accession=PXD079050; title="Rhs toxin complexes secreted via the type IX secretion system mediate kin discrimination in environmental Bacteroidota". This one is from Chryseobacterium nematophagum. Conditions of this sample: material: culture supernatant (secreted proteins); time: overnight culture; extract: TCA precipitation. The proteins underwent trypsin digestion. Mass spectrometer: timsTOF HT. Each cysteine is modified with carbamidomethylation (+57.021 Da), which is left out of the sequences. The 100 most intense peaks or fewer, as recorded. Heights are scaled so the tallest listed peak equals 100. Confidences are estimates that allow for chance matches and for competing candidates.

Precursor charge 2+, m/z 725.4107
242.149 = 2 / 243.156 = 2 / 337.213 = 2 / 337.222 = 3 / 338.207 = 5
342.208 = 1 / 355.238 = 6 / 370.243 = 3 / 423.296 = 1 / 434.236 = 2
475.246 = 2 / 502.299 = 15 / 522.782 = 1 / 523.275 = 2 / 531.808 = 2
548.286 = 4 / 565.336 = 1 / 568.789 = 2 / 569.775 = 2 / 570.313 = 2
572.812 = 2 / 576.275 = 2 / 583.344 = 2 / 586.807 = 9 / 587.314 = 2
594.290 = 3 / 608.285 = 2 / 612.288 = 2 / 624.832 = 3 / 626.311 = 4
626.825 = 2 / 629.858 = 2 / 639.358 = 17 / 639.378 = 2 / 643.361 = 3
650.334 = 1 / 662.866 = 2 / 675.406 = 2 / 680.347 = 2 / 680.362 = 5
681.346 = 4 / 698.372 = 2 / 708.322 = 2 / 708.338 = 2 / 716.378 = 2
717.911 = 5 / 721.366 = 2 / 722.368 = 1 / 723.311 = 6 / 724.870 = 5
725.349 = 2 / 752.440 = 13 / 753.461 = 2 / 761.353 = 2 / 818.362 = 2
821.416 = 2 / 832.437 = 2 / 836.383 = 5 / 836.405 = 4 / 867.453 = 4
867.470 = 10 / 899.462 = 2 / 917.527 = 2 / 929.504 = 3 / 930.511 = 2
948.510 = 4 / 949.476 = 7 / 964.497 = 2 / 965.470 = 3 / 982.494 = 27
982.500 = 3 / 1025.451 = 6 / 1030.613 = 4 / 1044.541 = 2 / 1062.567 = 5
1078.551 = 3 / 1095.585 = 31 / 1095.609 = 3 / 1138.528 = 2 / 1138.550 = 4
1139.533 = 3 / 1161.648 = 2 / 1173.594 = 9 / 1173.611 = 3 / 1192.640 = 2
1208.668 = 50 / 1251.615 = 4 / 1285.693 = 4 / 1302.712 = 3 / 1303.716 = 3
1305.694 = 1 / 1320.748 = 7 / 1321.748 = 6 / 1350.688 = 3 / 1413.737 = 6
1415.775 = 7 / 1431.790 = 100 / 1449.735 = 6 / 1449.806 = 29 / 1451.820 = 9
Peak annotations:
242.149 → b2
337.222 → b3-H2O
338.207 → b3-NH3
355.238 → b3
370.243 → y3-H2O
434.236 → y7 2+
502.299 → y4
522.782 → b9-H2O 2+
523.275 → b9-NH3 2+
548.286 → y9 2+
565.336 → b5-H2O
583.344 → b5
586.807 → b10-H2O 2+
587.314 → b10-H2O 2+ M+1
639.358 → y5
643.361 → b11-H2O 2+
680.362 → b6-H2O
681.346 → b6-NH3
698.372 → b6
752.440 → y6
867.470 → y7
948.510 → b8
964.497 → y8-H2O
965.470 → y8-NH3
982.494 → y8
1044.541 → b9-H2O
1062.567 → b9
1078.551 → y9-NH3
1095.585 → y9
1173.594 → b10-NH3
1208.668 → y10
1285.693 → b11-H2O
1449.806 → precursor
Possible peptides:
  QILLDDLHNQLK (99%)
Mods: none
Calculated monoisotopic mass: 1448.7987 Da
Precursor error: +5.6 ppm
Backbone bonds with an ion: 8 of 11
Observed mass: 1448.807 Da
Residues whose order the peaks leave open: Q1-I2, Q10-K12